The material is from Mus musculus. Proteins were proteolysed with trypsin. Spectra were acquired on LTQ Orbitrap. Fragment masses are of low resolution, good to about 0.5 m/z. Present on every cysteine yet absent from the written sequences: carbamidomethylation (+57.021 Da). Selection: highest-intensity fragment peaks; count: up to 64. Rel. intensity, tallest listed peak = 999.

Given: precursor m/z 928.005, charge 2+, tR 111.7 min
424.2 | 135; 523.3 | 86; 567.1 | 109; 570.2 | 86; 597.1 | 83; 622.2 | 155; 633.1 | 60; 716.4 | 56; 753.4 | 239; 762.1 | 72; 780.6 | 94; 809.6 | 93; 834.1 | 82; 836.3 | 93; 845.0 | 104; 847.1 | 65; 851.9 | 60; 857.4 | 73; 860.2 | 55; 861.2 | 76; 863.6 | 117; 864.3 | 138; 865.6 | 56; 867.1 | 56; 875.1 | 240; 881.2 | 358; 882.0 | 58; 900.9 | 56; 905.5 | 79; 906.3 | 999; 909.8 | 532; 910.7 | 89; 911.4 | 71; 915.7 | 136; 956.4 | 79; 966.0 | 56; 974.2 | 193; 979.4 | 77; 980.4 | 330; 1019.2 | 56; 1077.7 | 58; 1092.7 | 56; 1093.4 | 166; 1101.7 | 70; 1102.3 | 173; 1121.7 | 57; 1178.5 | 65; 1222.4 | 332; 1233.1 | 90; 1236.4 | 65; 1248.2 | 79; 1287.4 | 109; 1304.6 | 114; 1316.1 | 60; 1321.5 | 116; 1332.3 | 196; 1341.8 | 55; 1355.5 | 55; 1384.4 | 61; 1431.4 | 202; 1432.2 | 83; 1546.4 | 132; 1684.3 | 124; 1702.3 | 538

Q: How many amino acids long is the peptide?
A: Residue count: 17.

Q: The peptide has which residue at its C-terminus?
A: Lysine, symbol K.

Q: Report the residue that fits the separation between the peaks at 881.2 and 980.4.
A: With a residue mass of 99.1, valine (V) matches the gap of 99.2.

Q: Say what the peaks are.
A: 424.2 -> y_4; 523.3 -> y_5; 622.2 -> y_6; 633.1 -> b_6; 753.4 -> y_7; 762.1 -> b_7; 847.1 -> a_8; 864.3 -> y_8-NH3; 875.1 -> b_8; 881.2 -> y_8; 882.0 -> y_8 M+1; 956.4 -> b_9-H2O; 974.2 -> b_9; 980.4 -> y_9; 1093.4 -> y_10; 1102.3 -> b_10; 1222.4 -> y_11; 1233.1 -> b_11; 1304.6 -> y_12-NH3 or a_12; 1321.5 -> y_12; 1332.3 -> b_12; 1431.4 -> b_13; 1432.2 -> b_13 M+1; 1546.4 -> b_14

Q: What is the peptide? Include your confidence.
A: LGFSEVELVQMVVDGVK[+6.0201] - very strong, 99%

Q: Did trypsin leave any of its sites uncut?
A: None present.

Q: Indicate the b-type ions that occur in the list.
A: b6, b7, b8, b9, b10, b11, b12, b13 and b14.

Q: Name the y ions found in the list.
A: y4, y5, y6, y7, y8, y9, y10, y11 and y12.